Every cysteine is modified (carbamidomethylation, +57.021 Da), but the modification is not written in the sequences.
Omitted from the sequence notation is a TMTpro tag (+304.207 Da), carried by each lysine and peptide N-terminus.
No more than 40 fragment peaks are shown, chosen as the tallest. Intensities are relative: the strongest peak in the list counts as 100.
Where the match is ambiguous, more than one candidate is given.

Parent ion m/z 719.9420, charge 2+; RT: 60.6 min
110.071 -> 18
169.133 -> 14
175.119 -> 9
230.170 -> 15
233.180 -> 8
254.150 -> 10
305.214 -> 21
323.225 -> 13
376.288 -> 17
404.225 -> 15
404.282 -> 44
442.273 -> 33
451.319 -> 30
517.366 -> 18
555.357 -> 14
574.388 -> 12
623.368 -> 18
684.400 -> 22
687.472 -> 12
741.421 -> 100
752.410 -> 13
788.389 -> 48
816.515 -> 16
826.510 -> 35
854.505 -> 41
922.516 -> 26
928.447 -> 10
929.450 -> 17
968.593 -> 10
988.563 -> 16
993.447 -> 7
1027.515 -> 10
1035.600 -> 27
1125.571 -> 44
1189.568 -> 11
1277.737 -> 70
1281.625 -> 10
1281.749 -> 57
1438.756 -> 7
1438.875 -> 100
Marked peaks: 305.21: intact tag, 376.29: a1, 404.28: b1, 451.32: y1, 517.37: b2, 574.39: b3, 623.37: y3, 687.47: b4, 752.41: y4, 816.52: b5, 922.52: y6, 988.56: b7, 1035.60: y7, 1438.88: p
Match: VIGLEGDK
How sure: 0.99
PTMs: only the fixed ones
Chemical formula: C52[13C]14H113N11[15N]4O19
Monoisotopic mass: 1437.8688 Da
Precursor neutral mass: 1437.869 Da
Order not fixed by the main ion series: G6-D7
Likely co-fragmented peptide: HLEGLLPVGM(ox)PTADTQR, 3+, precursor 719.05. Ions: 175.12: y1, 404.23: y3, 555.36: b2, 684.40: b3, 741.42: b4, 788.39: y7, 854.51: b5

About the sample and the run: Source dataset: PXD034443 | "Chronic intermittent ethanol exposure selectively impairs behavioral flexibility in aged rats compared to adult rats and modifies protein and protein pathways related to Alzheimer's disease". The specimen is from Rattus norvegicus. Conditions of this sample: material: hippocampus; time: aged (70 weeks old at start); tmt mix: ethanol gavage and water gavage rats; fraction: 17. Digestion of the proteins employed trypsin. Acquisition was done on Q Exactive HF.